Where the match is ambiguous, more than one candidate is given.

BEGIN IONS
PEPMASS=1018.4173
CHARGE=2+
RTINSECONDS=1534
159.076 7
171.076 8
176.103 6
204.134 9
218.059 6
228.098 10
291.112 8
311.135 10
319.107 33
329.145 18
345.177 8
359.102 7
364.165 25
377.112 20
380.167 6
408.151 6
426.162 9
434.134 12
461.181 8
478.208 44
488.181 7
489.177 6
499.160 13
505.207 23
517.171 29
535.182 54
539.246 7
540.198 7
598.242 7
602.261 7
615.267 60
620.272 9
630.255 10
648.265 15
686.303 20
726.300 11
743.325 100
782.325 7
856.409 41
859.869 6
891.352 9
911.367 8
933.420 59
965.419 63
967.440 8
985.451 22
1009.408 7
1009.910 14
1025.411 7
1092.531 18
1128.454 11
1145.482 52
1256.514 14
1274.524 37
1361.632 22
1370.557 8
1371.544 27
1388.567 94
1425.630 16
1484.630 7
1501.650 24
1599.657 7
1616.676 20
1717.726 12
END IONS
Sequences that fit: {"TGC[Carbamidomethyl]TDINEC[Carbamidomethyl]EIGAHNC[Carbamidomethyl]GK": 0.99}
Modified residues: carbamidomethylation on C3, carbamidomethylation on C9 and carbamidomethylation on C16
Molecular formula: C78H126N26O32S3
Calculated mass: 2034.8194 Da
Precursor mass error: +0.3 ppm
Explained intensity: 72%
Bond coverage: 15 of 17
Protein: Fibrillin-1 (FBN1, P35555)
Taxon: Homo sapiens
Observed mass: 2034.820 Da
Stretches of unproven order: T1-G2, G17-K18
Fragment ions: 159.08 b2; 204.13 y2; 218.06 int. GC[Carbamidomethyl]; 291.11 a3; 319.11 b3; 359.10 int. C[Carbamidomethyl]TD-H2O; 364.17 y3; 377.11 int. C[Carbamidomethyl]TD; 380.17 int. GAHN; 434.13 int. GC[Carbamidomethyl]TD; 461.18 y4-NH3; 478.21 y4; 517.17 b5-H2O; 535.18 b5; 598.24 y5-NH3; 615.27 y5; 620.27 a6; 630.26 b6-H2O; 648.27 b6; 686.30 y6; 726.30 y7-NH3; 743.33 y7; 856.41 y8; 891.35 b8; 967.44 y9-H2O; 985.45 y9; 1009.41 precursor-H2O 2+; 1009.91 precursor-NH3 2+; 1128.45 y10-NH3; 1145.48 y10; 1256.51 y11-H2O; 1274.52 y11; 1370.56 y12-H2O; 1371.54 y12-NH3; 1388.57 y12; 1484.63 y13-NH3; 1501.65 y13; 1599.66 y14-NH3; 1616.68 y14; 1717.73 y15

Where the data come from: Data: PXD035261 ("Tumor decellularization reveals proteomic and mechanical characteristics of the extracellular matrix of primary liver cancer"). Species sampled: Homo sapiens. Digest: trypsin. MS instrument: Orbitrap Fusion Lumos | fragmentation: HCD.